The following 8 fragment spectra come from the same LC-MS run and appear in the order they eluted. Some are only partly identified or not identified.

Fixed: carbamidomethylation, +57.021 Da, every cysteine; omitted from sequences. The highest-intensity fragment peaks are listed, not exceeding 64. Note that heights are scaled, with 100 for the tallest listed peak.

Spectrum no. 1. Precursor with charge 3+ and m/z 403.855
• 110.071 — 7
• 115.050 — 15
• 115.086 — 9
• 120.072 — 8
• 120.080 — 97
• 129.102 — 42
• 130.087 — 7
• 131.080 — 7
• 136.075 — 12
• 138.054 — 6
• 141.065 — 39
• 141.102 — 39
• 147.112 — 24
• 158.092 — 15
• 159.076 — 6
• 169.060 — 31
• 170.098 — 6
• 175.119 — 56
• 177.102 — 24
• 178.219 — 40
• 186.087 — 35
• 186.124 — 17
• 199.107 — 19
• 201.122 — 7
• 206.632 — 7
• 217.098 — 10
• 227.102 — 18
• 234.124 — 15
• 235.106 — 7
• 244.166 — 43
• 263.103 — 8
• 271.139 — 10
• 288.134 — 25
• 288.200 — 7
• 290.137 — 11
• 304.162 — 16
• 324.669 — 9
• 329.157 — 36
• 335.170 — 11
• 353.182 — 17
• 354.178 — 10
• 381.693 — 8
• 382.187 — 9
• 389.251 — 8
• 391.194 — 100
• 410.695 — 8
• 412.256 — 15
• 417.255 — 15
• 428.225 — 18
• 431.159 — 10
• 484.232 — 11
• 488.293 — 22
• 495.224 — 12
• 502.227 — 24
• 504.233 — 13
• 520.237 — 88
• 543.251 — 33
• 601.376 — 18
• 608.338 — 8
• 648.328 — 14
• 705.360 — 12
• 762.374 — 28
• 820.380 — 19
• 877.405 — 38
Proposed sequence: ANFDK[GG]ESER
Confidence: very high, 99%
Alternative assignments: none in contention
Molecular formula: C49H76N16O20
Monoisotopic mass: 1208.5422 Da
Protein's organism: Homo sapiens
Order not fixed by the main ion series: A1-N2
Marked peaks:
391.19	y3
120.08	immonium F
520.24	y4
175.12	y1
877.41	y6
186.09	b2
169.06	b2-NH3
762.37	y5
502.23	y4-H2O
304.16	y2
158.09	a2
431.16	b4-NH3
381.69	y5²⁺
263.10	internal FD
235.11	internal FD-CO

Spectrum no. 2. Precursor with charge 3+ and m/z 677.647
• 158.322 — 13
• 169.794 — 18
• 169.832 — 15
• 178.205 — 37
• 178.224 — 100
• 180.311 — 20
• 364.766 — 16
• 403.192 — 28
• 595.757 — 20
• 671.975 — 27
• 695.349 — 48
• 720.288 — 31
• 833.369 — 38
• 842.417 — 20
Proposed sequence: DCHHLGIQNNFDYK[GG]R
Confidence: high, 90%
Alternative assignments: none in contention
Molecular formula: C86H127N29O27S
Monoisotopic mass: 2029.9177 Da
Protein's organism: Homo sapiens
Order not fixed by the main ion series: D1-G6, Q8-N10, D12-R15
Marked peaks:
695.35	y4
833.37	b7
720.29	b6
671.98	precursor-NH3³⁺
842.42	y5

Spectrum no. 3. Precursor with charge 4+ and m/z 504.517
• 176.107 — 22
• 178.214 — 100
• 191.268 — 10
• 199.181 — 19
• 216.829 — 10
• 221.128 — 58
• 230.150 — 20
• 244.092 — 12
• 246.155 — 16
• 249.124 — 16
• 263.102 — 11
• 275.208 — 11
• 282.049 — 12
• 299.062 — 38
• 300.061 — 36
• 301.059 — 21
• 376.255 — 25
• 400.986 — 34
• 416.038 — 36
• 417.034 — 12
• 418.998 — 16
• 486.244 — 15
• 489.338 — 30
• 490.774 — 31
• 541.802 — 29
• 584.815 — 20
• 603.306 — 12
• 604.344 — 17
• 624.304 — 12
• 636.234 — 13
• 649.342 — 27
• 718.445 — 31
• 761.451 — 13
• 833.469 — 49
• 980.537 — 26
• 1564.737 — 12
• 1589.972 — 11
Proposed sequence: FTK[GG]LNESTFDTQITKK
Confidence: very high, 99%
Alternative assignments: none in contention
Molecular formula: C89H143N23O30
Monoisotopic mass: 2014.0371 Da
Protein's organism: Homo sapiens
Order not fixed by the main ion series: F1-T2, K3-L4, S7-T8, T11-Q12
Marked peaks:
221.13	a2
833.47	y7
490.77	y8²⁺
718.45	y6
489.34	y4
649.34	y11²⁺
980.54	y8
376.26	y3
584.82	y10²⁺
604.34	b4
249.12	b2
275.21	y2

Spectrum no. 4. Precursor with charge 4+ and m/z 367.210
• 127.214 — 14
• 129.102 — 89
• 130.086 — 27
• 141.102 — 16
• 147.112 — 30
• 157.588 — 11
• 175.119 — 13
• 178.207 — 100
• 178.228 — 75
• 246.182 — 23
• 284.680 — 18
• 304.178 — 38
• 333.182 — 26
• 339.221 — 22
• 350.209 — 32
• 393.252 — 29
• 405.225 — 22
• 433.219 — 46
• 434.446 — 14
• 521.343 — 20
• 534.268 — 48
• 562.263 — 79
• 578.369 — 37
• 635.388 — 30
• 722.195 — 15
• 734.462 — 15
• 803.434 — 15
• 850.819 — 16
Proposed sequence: RFEELGVK[GG]FVK
Confidence: very high, 99%
Alternative assignments: none in contention
Molecular formula: C68H108N18O18
Monoisotopic mass: 1464.8089 Da
Protein's organism: Homo sapiens
Order not fixed by the main ion series: R1-F2, L5-G6
Marked peaks:
129.10	y1-H2O
562.26	b4
534.27	a4
433.22	b3
304.18	b2
147.11	y1
635.39	y4
393.25	y3
130.09	y1-NH3
246.18	y2
405.23	a3
734.46	y5

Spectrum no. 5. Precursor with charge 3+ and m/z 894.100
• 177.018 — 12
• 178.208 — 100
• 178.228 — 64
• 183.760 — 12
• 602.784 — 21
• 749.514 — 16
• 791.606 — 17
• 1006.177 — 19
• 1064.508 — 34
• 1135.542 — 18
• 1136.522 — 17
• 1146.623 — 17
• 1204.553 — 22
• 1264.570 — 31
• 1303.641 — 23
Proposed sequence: VPLCIDSSNFAVIEAGLK[GG]CCQGK
Confidence: low, 55%
Alternative assignments: none in contention
Marked peaks:
1064.51	y8
1264.57	y10
1303.64	b12
1204.55	b11
1135.54	y9

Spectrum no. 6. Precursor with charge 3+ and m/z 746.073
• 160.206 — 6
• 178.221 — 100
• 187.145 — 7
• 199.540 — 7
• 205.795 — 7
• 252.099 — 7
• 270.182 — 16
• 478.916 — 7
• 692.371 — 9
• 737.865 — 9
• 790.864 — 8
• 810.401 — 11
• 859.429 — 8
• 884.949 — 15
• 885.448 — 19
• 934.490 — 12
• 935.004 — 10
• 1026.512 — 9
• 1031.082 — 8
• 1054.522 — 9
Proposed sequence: GVLVVGIGSGTK[GG]MLTSMLSGSK
Confidence: low, 55%
Alternative assignments: none in contention
Marked peaks:
885.45	y17²⁺ iso1
270.18	b3
884.95	y17²⁺
934.49	y18²⁺
810.40	y8
1054.52	y10

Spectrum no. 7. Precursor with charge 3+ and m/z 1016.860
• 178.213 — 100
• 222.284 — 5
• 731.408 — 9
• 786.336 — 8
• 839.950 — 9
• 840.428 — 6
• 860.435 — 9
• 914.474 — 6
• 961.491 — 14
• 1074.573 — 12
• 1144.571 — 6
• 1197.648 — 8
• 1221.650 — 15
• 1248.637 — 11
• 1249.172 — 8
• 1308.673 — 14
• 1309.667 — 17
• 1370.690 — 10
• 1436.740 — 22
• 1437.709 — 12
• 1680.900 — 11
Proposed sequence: LKENADLEWTAVK[GG]QSFLTEVEQLSR
Confidence: moderate, 80%
Alternative assignments: LK[GG]ENADLEWTAVKQSFLTEVEQLSR (very low, 10%)
Protein's organism: Homo sapiens
Marked peaks under the best match:
1436.74	y12
1309.67	y11 iso1
1221.65	y10
1308.67	y11
961.49	y8
1074.57	y9
1437.71	b24²⁺
1370.69	b12
860.44	y7
839.95	y13²⁺
731.41	y6
914.47	b15²⁺

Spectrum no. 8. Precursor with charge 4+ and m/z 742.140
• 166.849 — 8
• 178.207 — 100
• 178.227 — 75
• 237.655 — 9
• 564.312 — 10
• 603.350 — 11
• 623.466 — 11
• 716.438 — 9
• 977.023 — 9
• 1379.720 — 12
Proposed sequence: MFGIPVVVAVNAFK[GG]TDTESELDLISR
Confidence: low, 60%
Alternative assignments: none in contention
Marked peaks:
603.35	y5
716.44	y6

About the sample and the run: Species: Homo sapiens. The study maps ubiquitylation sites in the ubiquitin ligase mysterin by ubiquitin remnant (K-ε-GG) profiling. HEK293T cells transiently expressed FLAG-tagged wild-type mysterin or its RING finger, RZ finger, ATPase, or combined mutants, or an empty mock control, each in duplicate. Proteins were digested with trypsin. Fragmentation was carried out by HCD, with Orbitrap Fusion Lumos as the instrument.